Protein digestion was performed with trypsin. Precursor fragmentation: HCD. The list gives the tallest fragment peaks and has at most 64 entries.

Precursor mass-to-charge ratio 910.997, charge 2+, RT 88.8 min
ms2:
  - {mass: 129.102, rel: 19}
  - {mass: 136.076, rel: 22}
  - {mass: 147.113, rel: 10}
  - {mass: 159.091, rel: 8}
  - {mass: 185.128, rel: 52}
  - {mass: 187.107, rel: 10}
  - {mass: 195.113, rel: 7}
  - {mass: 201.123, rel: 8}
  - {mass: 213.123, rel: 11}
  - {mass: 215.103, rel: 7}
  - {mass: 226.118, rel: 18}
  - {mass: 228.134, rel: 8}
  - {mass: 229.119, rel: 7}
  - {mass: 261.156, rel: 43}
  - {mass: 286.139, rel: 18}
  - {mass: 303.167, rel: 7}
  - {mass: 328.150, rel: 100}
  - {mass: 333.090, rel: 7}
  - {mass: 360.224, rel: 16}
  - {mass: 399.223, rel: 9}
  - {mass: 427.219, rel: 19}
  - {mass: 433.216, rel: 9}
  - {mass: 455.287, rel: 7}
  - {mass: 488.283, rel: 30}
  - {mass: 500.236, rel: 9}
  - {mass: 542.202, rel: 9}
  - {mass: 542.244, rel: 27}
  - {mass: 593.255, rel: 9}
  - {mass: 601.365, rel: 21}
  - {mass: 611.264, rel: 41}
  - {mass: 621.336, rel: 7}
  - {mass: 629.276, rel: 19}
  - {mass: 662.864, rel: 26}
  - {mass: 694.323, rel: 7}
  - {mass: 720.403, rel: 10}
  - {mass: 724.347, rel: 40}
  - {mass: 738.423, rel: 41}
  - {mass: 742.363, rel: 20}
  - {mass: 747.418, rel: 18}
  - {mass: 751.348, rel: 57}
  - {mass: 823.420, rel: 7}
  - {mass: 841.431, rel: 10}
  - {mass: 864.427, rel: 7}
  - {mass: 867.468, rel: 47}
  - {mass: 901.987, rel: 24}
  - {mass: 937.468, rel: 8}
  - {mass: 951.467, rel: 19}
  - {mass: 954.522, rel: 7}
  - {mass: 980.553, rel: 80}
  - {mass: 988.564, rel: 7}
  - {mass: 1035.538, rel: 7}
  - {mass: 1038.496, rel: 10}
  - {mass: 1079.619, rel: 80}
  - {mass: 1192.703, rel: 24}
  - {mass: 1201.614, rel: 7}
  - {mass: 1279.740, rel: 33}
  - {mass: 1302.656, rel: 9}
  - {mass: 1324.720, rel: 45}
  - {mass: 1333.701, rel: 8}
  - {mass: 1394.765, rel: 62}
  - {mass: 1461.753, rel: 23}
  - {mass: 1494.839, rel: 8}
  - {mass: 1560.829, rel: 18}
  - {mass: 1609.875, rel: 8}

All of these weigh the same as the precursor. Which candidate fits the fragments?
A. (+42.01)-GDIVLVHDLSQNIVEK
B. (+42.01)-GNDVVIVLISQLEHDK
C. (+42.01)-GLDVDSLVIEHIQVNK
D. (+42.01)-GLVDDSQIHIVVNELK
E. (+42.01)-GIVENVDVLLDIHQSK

Which one? C, (+42.01)-GLDVDSLVIEHIQVNK.

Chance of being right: 0.99
Assignments: b3+ 328.150; y9+ 1079.619; y8+ 980.553; y12+ 1394.765; a2+ 185.128; y7+ 867.468; y2+ 261.156; y6+ 738.423; b6-H2O+ 611.264; b7-H2O+ 724.347; y11+ 1279.740; y4+ 488.283; b5+ 542.244; y10+ 1192.703; parent-H2O++ 901.987; b13+ 1461.753; y5+ 601.365; b7+ 742.363; y1-H2O+ 129.102; b6+ 629.276; b4+ 427.219; y13++ 747.418; b14+ 1560.829; y3+ 360.224; b2+ 213.123; y1+ 147.113; int(DV-CO) 187.107; b8+ 841.431; a4+ 399.223; b12+ 1333.701; int(SL) 201.123; int(QV) 228.134; int(LD) 229.119; b8-H2O+ 823.420; b2-H2O+ 195.113; int(DV) 215.103; b9+ 954.522; int(LVIE) 455.287